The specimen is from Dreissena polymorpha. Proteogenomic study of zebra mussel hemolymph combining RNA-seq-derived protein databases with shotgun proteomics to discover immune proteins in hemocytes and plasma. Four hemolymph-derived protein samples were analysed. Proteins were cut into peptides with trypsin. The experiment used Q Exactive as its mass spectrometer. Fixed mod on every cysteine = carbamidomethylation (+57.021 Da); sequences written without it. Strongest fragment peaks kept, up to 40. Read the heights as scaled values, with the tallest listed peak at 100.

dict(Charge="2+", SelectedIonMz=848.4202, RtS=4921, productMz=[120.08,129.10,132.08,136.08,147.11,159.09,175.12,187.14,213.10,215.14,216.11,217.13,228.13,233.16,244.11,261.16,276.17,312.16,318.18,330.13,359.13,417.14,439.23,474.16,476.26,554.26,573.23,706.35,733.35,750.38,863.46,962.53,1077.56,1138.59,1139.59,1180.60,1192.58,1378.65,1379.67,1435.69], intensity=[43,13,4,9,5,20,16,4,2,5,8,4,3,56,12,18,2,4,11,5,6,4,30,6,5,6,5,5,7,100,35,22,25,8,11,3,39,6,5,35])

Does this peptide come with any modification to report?
Modifications to report: none.

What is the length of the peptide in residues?
14 residues.

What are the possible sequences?
FIGWDDVIPVDYTR
Confidence: 0.99

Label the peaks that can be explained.
y1 = 175.12; y2 = 276.17; y3 = 439.23; y4 = 554.26; y6 = 750.38; y7 = 863.46; y8 = 962.53; y9 = 1077.56; y10 = 1192.58; y11 = 1378.65; y12 = 1435.69; b2 = 261.16; b3 = 318.18; y6-NH3 = 733.35; a2 = 233.16; internal-GW-CO = 216.11; internal-GW = 244.11; internal-PVD = 312.16; internal-DDV = 330.13; internal-GWD = 359.13; internal-WDD = 417.14; internal-GWDD = 474.16; imm(F) = 120.08; imm(Y) = 136.08; imm(W) = 159.09

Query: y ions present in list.
y1, y2, y3, y4, y6, y7, y8, y9, y10, y11 and y12.

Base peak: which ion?
Peak m/z 750.38 -> y6: the last 6 residues (PVDYTR), charge 1+.

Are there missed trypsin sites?
Missed cleavages: none.

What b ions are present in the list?
b2 and b3.